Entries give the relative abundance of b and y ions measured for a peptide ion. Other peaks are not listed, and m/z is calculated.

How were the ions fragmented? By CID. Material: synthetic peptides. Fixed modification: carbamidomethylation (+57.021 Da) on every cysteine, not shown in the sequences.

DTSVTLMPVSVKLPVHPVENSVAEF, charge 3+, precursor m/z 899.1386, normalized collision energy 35
1147.117 | 1000 y21^2
974.531 | 709 y18^2
1040.051 | 655 y19^2
1201.143 | 437 b23^2
1165.625 | 401 b22^2
1265.665 | 342 b24^2
1096.593 | 335 y20^2
1240.167 | 162 y23^2
1116.091 | 117 b21^2
1196.651 | 107 y22^2
748.355 | 106 b7
795.352 | 81 y7
617.314 | 73 b6
876.470 | 59 y16^2
504.230 | 40 b5
1015.553 | 35 b19^2
832.954 | 35 y15^2
403.182 | 33 b4
951.032 | 30 b18^2
1031.508 | 25 b10
1072.575 | 25 b20^2
366.166 | 23 y3
784.442 | 21 b15^2
944.476 | 20 b9
852.971 | 17 b16^2
1324.653 | 16 y12
686.381 | 16 b13^2
295.129 | 14 y2
1130.576 | 14 b11
991.473 | 13 y9
465.234 | 13 y4
719.372 | 12 y13^2
1128.532 | 12 y10
783.420 | 12 y14^2
552.266 | 10 y5
734.908 | 8 b14^2
1371.755 | 7 b13
662.830 | 7 y12^2
304.114 | 6 b3
1227.600 | 5 y11
614.304 | 5 y11^2
1258.671 | 4 b12
1437.737 | 4 y13
666.309 | 2 y6
1565.832 | 1 y14
901.498 | 1 b17^2
1704.935 | 1 b16
1948.054 | 1 y18

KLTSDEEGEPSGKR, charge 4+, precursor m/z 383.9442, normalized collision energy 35
365.696 | 1000 y7^2
430.217 | 653 y8^2
430.266 | 653 b4
430.703 | 653 b8^2
402.193 | 247 b7^2
337.671 | 212 b6^2
272.664 | 141 y5^2
273.150 | 141 b5^2
545.293 | 118 b5
330.161 | 96 y9^3
674.336 | 68 b6
343.234 | 65 b3
287.147 | 58 y8^3
495.225 | 57 b9^2
494.738 | 57 y9^2
242.186 | 45 b2
368.504 | 26 y10^3
397.514 | 26 y11^3
337.185 | 15 y6^2
544.320 | 14 y5
244.133 | 8 y7^3
468.892 | 4 y13^3
447.267 | 4 y4
224.137 | 3 y4^2
552.252 | 3 y10^2
543.751 | 3 b10^2
453.553 | 2 b13^3
225.126 | 2 y6^3
175.119 | 2 y1
215.637 | 2 b4^2
360.235 | 2 y3
803.378 | 1 b7
595.768 | 1 y11^2
587.267 | 1 b11^2
673.363 | 1 y6
646.292 | 1 y12^2
180.621 | 1 y3^2
303.214 | 1 y2
152.111 | 1 y2^2
172.121 | 1 b3^2
182.112 | 1 y5^3
679.825 | 1 b13^2
860.400 | 1 b8

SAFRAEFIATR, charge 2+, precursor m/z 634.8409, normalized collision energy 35
807.436 | 1000 y7
607.356 | 868 y5
662.326 | 656 b6
922.478 | 436 b8
993.515 | 399 b9
1094.563 | 352 b10
809.394 | 337 b7
736.399 | 326 y6
462.246 | 301 b4
460.288 | 229 y4
347.204 | 196 y3
555.806 | 144 y9^2
482.272 | 135 y8^2
591.325 | 122 y10^2
533.283 | 91 b5
304.182 | 47 y5^2
276.167 | 45 y2
405.201 | 38 b7^2
306.145 | 31 b3
963.537 | 23 y8
497.261 | 8 b9^2

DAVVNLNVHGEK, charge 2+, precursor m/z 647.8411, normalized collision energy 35
910.474 | 1000 y8
1009.543 | 627 y9
505.275 | 505 y9^2
554.809 | 445 y10^2
683.347 | 380 y6
796.431 | 325 y7
286.140 | 296 b3
470.236 | 211 y4
962.505 | 206 b9
590.328 | 196 y11^2
333.177 | 157 y3
612.335 | 121 b6
569.304 | 98 y5
825.446 | 85 b8
1148.569 | 77 b11
385.208 | 74 b4
187.071 | 56 b2
455.741 | 55 y8^2
499.251 | 36 b5
1019.527 | 36 b10
1108.611 | 35 y10
726.378 | 25 b7
276.155 | 16 y2
342.177 | 12 y6^2
510.267 | 12 b10^2
398.719 | 9 y7^2
574.788 | 7 b11^2
1179.648 | 1 y11

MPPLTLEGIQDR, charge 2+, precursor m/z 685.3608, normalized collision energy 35
619.841 | 1000 y11^2
1141.621 | 592 y10
571.314 | 453 y10^2
588.310 | 226 y5
931.484 | 221 y8
717.353 | 199 y6
830.437 | 150 y7
782.412 | 105 b7
653.369 | 80 b6
439.237 | 62 b4
418.204 | 52 y3
1044.568 | 48 y9
952.517 | 45 b9
540.285 | 45 b5
326.153 | 39 b3
531.289 | 33 y4
229.101 | 29 b2
1238.674 | 28 y11
1195.603 | 23 b11
839.433 | 17 b8
1080.576 | 12 b10
290.146 | 11 y2
466.246 | 1 y8^2
359.180 | 1 y6^2

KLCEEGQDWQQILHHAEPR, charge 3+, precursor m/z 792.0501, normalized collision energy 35
1051.989 | 1000 b17^2
1066.982 | 381 y17^2
707.871 | 297 y11^2
272.172 | 285 y2
746.369 | 280 y6
609.310 | 266 y5
859.453 | 226 y7
960.409 | 205 b8
987.468 | 191 b16^2
857.924 | 182 y14^2
765.384 | 89 y12^2
883.420 | 87 b14^2
472.251 | 82 y4
1100.516 | 81 b18^2
1100.596 | 81 y9
717.324 | 79 b6
401.214 | 76 y3
550.802 | 70 y9^2
972.537 | 68 y8
701.806 | 63 b11^2
660.302 | 63 b5
951.949 | 57 b15^2
758.348 | 54 b12^2
845.382 | 45 b7
1274.547 | 41 b10
1628.774 | 40 b13
531.260 | 35 b4
373.688 | 35 y6^2
486.772 | 30 y8^2
1146.488 | 28 b9
637.777 | 26 b10^2
430.230 | 24 y7^2
829.413 | 22 y13^2
1402.606 | 22 b11
305.159 | 21 y5^2
1414.734 | 16 y11
402.217 | 15 b3
1228.655 | 14 y10
359.165 | 13 b6^2
573.748 | 12 b9^2
1515.690 | 11 b12
1765.833 | 10 b14
242.186 | 10 b2
480.708 | 7 b8^2
423.195 | 5 b7^2
1529.761 | 3 y12
266.133 | 2 b4^2

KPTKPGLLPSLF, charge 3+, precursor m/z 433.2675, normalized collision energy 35
566.858 | 1000 b11^2
166.086 | 618 y1
510.316 | 196 b10^2
279.170 | 49 y2
418.274 | 39 b8^2
463.255 | 18 y4
226.155 | 14 b2
552.350 | 11 b5
585.350 | 9 y11^2
466.800 | 8 b9^2
576.339 | 8 y5
327.203 | 7 b3
361.732 | 7 b7^2
609.372 | 3 b6
455.298 | 3 b4
835.540 | 3 b8
366.202 | 2 y3
722.456 | 1 b7
1019.625 | 1 b10
228.152 | 1 b4^2
305.190 | 1 b6^2
746.445 | 1 y7
843.497 | 1 y8
689.423 | 1 y6
932.593 | 1 b9
486.300 | 1 y9^2
1072.640 | 1 y10

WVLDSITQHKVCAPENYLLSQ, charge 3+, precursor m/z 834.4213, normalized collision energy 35
1021.494 | 1000 b17^2
939.962 | 349 b16^2
779.888 | 325 y13^2
734.374 | 202 b12^2
963.478 | 195 y8
711.358 | 188 y12^2
882.941 | 151 b15^2
347.193 | 137 y3
654.359 | 134 b11^2
1080.547 | 133 b9
714.382 | 112 b6
818.419 | 100 b14^2
737.383 | 99 y6
623.340 | 94 y5
1034.515 | 87 y9
514.266 | 78 b4
460.277 | 71 y4
894.441 | 64 y15^2
1194.546 | 59 y10
286.155 | 58 b2
601.298 | 52 b5
943.488 | 49 b8
950.983 | 41 y16^2
234.108 | 40 y2
866.425 | 36 y7
604.825 | 36 b10^2
1158.089 | 33 y20^2
1307.711 | 31 b11
399.239 | 26 b3
843.917 | 26 y14^2
1208.642 | 22 b10
1293.614 | 19 y11
1467.741 | 10 b12
1421.709 | 9 y12
1764.874 | 5 b15
1538.778 | 5 b13
1635.831 | 2 b14

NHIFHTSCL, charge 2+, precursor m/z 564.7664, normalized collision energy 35
507.745 | 1000 y8^2
499.219 | 939 b8^2
877.424 | 724 y7
252.109 | 533 b2
764.340 | 482 y6
292.133 | 386 y2
365.193 | 347 b3
480.212 | 279 y4
649.320 | 259 b5
512.262 | 216 b4
837.400 | 214 b7
750.368 | 209 b6
617.271 | 202 y5
379.165 | 138 y3
419.204 | 81 b7^2
375.688 | 54 b6^2
997.431 | 27 b8
325.164 | 10 b5^2
382.673 | 3 y6^2
439.215 | 2 y7^2

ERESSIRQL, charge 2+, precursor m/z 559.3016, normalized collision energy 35
494.780 | 1000 y8^2
493.754 | 377 b8^2
429.725 | 256 b7^2
703.410 | 142 y6
529.346 | 130 y4
832.452 | 122 y7
416.262 | 85 y3
286.151 | 64 b2
702.342 | 59 b6
415.194 | 56 b3
616.378 | 47 y5
858.443 | 20 b7
589.258 | 19 b5
260.160 | 12 y2
351.674 | 8 b6^2
352.208 | 8 y6^2
986.501 | 5 b8
265.176 | 1 y4^2
295.132 | 1 b5^2
988.553 | 1 y8
308.692 | 1 y5^2

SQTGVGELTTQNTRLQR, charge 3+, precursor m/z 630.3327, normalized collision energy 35
837.450 | 1000 y15^2
786.926 | 574 y14^2
787.453 | 574 y6
708.881 | 435 y12^2
758.416 | 70 y13^2
216.098 | 66 b2
559.307 | 63 y9^2
473.235 | 36 b5
680.371 | 35 y11^2
615.849 | 34 y10^2
317.146 | 24 b3
508.783 | 16 y8^2
458.260 | 7 y7^2
374.167 | 6 b4
772.384 | 4 b8
659.299 | 4 b7
572.363 | 3 y4
873.431 | 3 b9
1016.560 | 2 y8
857.940 | 2 b16^2
394.230 | 2 y6^2
530.257 | 1 b6
1102.537 | 1 b11
915.512 | 1 y7
673.410 | 1 y5
416.262 | 1 y3
974.479 | 1 b10

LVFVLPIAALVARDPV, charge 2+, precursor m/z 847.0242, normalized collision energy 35
1121.668 | 1000 y11
1478.909 | 519 b14
1363.882 | 479 b13
557.304 | 297 y5
572.381 | 285 b5
656.373 | 255 y6
1234.752 | 232 y12
1207.781 | 213 b12
1136.744 | 166 b11
1037.676 | 160 b10
769.457 | 153 y7
924.592 | 139 b9
911.531 | 114 y9
1480.889 | 61 y14
1333.820 | 59 y13
853.555 | 48 b8
1024.615 | 47 y10
782.517 | 31 b7
617.880 | 30 y12^2
669.433 | 30 b6
788.485 | 16 b15^2
682.445 | 15 b13^2
360.228 | 7 b3
790.482 | 6 y15^2
667.414 | 4 y13^2
512.811 | 3 y10^2
840.494 | 1 y8
420.751 | 1 y8^2
1575.962 | 1 b15
1579.957 | 1 y15